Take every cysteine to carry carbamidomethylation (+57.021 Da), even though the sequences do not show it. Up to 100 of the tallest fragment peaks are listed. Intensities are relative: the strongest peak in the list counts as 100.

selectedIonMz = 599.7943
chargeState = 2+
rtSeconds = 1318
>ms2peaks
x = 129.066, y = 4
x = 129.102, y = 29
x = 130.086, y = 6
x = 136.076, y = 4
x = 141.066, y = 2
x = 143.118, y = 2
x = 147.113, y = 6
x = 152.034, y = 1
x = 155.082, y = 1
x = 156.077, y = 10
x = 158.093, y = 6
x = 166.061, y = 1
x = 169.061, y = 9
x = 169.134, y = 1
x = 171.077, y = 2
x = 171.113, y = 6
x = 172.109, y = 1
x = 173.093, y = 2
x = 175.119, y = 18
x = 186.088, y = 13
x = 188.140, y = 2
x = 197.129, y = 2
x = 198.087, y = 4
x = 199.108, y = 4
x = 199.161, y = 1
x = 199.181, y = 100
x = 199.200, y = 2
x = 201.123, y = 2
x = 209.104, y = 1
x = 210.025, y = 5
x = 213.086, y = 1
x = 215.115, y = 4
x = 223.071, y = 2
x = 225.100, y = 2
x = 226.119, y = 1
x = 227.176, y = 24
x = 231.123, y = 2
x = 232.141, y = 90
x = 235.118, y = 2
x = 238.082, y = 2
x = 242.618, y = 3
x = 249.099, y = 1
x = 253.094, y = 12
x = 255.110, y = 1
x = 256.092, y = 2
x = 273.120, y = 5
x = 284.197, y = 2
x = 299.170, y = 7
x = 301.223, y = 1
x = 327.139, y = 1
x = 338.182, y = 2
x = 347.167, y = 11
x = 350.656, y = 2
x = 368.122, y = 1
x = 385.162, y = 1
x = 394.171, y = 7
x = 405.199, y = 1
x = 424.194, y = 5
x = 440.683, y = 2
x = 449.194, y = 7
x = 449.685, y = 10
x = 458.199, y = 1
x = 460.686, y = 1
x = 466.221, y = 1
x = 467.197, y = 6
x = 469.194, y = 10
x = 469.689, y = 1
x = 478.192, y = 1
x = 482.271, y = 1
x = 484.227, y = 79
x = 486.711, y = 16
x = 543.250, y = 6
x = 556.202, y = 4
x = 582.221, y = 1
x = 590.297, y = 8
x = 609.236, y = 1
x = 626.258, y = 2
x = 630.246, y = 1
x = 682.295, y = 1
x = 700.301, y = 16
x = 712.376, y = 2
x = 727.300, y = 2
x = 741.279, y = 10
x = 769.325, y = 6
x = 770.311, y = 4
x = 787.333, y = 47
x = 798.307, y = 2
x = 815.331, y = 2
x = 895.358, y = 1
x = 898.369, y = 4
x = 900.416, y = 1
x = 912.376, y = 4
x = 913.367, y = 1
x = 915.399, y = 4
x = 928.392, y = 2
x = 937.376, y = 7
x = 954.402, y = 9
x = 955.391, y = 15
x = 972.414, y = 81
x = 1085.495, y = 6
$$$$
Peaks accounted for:
y1 +R 175.12
y2 +G 232.14
y3 +D 347.17
y4 +H 484.23
y6 +TD 700.30
y6++ 350.66
y7 +S 787.33
y7++ 394.17
y8 +Q 915.40
y8++ 458.20
y9 +G 972.41
y9++ 486.71
y10 +I 1085.50
y10++ 543.25
b2 +II 227.18
b3 +G 284.20
y1-NH3 158.09
y2-NH3 215.12
y4-H2O 466.22
y4-NH3 467.20
y6-H2O 682.30
y7-H2O 769.33
y7-NH3 770.31
y7-H2O++ 385.16
y8-NH3 898.37
y8-H2O++ 449.19
y8-NH3++ 449.69
y9-H2O 954.40
y9-NH3 955.39
a2 199.18
IG-CO internal 143.12
IG internal 171.11
GQ internal 186.09
DH-CO internal 225.10
DH internal 253.09
GQS-H2O internal 255.11
GQS internal 273.12
IGQ internal 299.17
DHD internal 368.12
Assignment: IIGQSTDHDGR (almost certain, 99%)
Theoretical neutral mass: 1197.5738 Da | Intensity explained: 76% | Bond coverage: 9 of 10 | Protein match: Glycine cleavage system P protein, subunit 1 (gcvP1, Q73M84) | Measured neutral mass: 1197.574 Da

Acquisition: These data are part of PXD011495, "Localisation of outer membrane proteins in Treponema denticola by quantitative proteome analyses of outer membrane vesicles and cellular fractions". The sample was taken from Treponema denticola ATCC 35405. Experimental condition: strain: ATCC 35405. The protease used was trypsin. Instrument used: Q Exactive. Fragmentation used: HCD.